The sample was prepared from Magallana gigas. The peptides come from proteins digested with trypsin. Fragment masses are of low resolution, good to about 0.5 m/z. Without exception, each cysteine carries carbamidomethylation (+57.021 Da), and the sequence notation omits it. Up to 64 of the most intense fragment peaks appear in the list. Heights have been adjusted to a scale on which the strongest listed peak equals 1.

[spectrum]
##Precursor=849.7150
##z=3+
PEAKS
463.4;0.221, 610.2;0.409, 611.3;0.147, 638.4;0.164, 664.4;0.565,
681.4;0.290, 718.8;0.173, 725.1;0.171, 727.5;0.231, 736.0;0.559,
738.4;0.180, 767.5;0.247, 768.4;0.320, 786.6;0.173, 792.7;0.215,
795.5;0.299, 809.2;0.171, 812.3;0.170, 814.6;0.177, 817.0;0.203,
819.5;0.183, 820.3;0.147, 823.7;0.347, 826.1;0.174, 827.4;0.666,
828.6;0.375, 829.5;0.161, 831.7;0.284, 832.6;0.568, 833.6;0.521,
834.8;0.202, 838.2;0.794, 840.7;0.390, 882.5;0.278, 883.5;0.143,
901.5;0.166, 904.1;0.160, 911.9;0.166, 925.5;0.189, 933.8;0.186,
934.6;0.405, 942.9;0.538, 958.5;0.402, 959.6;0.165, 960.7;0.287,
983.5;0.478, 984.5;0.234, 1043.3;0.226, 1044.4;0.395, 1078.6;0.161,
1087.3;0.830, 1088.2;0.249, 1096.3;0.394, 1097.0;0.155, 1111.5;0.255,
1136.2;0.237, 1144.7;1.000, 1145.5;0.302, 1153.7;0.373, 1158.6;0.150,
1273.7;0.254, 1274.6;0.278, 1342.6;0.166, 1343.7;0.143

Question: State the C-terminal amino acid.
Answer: Lysine, written K.

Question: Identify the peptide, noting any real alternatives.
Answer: IQDPPIYMEADYQTNSAFDSNK (prob. 0.99)

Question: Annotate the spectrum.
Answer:
y5 610.2
y5 iso1 611.3
b6 664.4
y6 681.4
b12^2 718.8
y7 768.4
y14^2 795.5
b7 827.4
b7 iso1 828.6
y8 882.5
y8 iso1 883.5
b8 958.5
b8 iso1 959.6
y9 983.5
y9 iso1 984.5
b18^2 1043.3
y19^2 1096.3
y10 1111.5
y20^2 1153.7
b10 1158.6
b11 1273.7
y11 1274.6